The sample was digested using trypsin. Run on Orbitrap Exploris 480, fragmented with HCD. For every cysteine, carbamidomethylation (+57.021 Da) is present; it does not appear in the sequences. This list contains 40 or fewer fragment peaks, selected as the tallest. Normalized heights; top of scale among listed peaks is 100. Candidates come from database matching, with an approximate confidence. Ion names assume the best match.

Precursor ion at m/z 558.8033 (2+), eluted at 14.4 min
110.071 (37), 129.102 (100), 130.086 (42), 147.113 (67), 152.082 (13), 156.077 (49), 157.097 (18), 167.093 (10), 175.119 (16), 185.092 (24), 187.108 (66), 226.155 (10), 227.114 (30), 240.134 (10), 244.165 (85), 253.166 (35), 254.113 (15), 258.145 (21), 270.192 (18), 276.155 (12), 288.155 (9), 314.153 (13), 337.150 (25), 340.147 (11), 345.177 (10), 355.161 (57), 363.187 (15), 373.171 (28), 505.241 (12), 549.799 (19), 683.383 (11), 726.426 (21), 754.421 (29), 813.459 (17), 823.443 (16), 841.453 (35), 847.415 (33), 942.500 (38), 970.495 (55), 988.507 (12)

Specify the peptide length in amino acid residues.
10 residues in total.

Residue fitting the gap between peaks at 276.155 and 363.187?
They sit 87.032 apart, and that matches serine (S) (residue mass 87.032).

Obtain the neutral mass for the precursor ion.
Subtract 1.00728 from the m/z and multiply the result by 2: 1115.592 Da.

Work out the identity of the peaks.
  147.11 y1 +K
  276.16 y2 +E
  363.19 y3 +S
  847.42 y8
  270.19 b2 +IR
  683.38 b6
  754.42 b7 +A
  841.45 b8 +S
  970.50 b9 +E
  129.10 y1-H2O
  130.09 y1-NH3
  258.15 y2-H2O
  345.18 y3-H2O
  253.17 b2-NH3
  823.44 b8-H2O
  726.43 a7
  813.46 a8
  942.50 a9
  549.80 parent-H2O 2+

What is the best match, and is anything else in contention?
{"IRPQTSASEK": 0.99}